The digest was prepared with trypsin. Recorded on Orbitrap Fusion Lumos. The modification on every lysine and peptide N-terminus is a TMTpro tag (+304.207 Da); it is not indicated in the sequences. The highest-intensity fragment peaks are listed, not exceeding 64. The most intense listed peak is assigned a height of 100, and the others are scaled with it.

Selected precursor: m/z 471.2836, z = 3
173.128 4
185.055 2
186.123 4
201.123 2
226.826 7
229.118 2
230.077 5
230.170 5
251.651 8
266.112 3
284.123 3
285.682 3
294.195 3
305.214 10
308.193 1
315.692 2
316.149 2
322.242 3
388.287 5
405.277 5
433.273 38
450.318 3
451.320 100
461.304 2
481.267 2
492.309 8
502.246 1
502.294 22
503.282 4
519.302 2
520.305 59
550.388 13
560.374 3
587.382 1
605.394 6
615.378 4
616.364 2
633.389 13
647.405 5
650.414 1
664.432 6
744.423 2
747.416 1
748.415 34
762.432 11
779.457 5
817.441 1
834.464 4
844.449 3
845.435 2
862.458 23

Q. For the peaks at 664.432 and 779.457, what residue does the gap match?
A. Spacing 115.025 -> aspartate (D), residue mass 115.027.

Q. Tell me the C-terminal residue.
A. Lysine [K].

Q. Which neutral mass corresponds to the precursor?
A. 1410.829 Da, i.e. (m/z − 1.00728) × 3.

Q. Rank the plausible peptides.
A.
1) QSLDNVK, probability 99%

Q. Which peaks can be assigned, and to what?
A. 173.128 (int SL-CO), 201.123 (int SL), 229.118 (int LD), 230.077 (int DN), 305.214 (intact tag), 316.149 (int SLD), 405.277 (a1), 433.273 (b1), 451.320 (y1), 492.309 (a2), 502.294 (b2-H2O), 503.282 (b2-NH3), 520.305 (b2), 550.388 (y2), 605.394 (a3), 615.378 (b3-H2O), 616.364 (b3-NH3), 633.389 (b3), 647.405 (y3-NH3), 664.432 (y3), 748.415 (b4), 762.432 (y4-NH3), 779.457 (y4), 834.464 (a5), 844.449 (b5-H2O), 845.435 (b5-NH3), 862.458 (b5)

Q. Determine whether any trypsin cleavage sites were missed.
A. Zero.

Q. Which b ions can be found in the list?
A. b1, b2, b3, b4 and b5.